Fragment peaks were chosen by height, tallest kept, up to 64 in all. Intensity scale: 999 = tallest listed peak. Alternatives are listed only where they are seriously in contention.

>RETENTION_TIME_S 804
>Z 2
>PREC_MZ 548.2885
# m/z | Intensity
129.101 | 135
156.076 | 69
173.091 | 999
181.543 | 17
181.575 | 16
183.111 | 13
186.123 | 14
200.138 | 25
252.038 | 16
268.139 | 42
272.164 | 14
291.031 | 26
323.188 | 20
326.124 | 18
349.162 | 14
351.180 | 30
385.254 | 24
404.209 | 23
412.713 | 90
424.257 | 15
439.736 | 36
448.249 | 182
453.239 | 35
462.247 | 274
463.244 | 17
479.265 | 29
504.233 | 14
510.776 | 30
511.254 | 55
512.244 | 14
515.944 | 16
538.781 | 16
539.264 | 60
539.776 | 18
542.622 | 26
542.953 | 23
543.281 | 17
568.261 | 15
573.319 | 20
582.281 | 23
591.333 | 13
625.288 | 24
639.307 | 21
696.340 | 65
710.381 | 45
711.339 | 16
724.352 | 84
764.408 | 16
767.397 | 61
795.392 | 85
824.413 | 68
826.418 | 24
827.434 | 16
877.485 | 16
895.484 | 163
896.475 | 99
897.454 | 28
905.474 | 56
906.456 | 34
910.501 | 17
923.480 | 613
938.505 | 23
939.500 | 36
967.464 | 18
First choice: KAGKGMHGGVPG
Match probability: 99%
Elemental formula: C46H78N16O13S
Theoretical neutral mass: 1094.5655 Da
Mass error: -2.8 ppm
Matched intensity: 59%
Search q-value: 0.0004
Organism: Homo sapiens
Observed mass: 1094.562 Da
Fragment annotation:
| m/z | ion |
|---|---|
| 173.091 | y2 |
| 183.111 | b2-17 |
| 186.123 | internal GK |
| 200.138 | b2 |
| 272.164 | y3 |
| 351.180 | internal HGGV |
| 385.254 | b4 |
| 412.713 | b9(2+) |
| 453.239 | b10-18(2+) |
| 462.247 | b10(2+) |
| 510.776 | b11(2+) |
| 539.776 | parent-17(2+) |
| 573.319 | b6 |
| 710.381 | b7 |
| 767.397 | b8 |
| 824.413 | b9 |
| 905.474 | b10-18 |
| 906.456 | b10-17 |
| 923.480 | b10 |
| 967.464 | y11 |

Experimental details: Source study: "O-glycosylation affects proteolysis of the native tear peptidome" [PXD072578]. Species sampled: Homo sapiens. Sample conditions: material: tear fluid; extract: endogenous peptides (10 kDa filtrate). A protease was not used on the sample before the peptides were measured. The instrument was Orbitrap Eclipse, and the fragmentation method was HCD.